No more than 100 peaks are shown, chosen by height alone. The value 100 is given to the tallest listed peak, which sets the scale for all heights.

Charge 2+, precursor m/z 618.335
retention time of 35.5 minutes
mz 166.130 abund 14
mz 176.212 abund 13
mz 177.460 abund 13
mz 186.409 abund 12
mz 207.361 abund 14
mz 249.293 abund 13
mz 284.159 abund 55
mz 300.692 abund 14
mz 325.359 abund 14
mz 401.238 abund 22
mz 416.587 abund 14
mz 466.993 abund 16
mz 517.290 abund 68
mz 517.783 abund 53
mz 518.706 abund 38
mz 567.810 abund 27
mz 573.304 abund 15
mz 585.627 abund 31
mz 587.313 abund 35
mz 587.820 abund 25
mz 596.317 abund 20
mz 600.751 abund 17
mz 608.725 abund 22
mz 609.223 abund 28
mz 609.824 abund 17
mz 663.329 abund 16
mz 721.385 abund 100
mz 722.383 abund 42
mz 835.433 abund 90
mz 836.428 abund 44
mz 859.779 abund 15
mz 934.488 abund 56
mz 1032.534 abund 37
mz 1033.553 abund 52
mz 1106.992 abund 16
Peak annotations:
284.159	b3-H2O
401.238	b4
517.290	y9++
567.810	y10++
609.824	precursor-NH3++
721.385	y6
722.383	y6 isotope
835.433	y7
934.488	y8
1032.534	b9
1033.553	y9
Sequence: TTVVNPKYEGK, probability 0.99
Modified residues: none
Chemical formula: C55H90N14O18
Bond coverage: 6 of 10
Measured neutral mass: 1234.655 Da
Residues whose order the peaks leave open: P6-E9, G10-K11

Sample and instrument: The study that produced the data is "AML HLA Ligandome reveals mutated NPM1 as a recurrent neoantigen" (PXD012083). Organism: Homo sapiens. Cell lysis, HLA class I capture with W6/32 or HLA-DR capture with L243 on Protein A Sepharose, acetic acid elution, MWCO filtration, C18 StageTip desalting; nanoLC-MS/MS on in-house C18 columns, Orbitrap Elite (patients) or Fusion Lumos (cell lines). Sample details: material: peripheral blood mononuclear cells; clinical group: acute myeloid leukemia; extract: HLA-bound peptides (immunoprecipitation). Take into account that no protease digestion was applied to these peptides. Fragmentation = CID.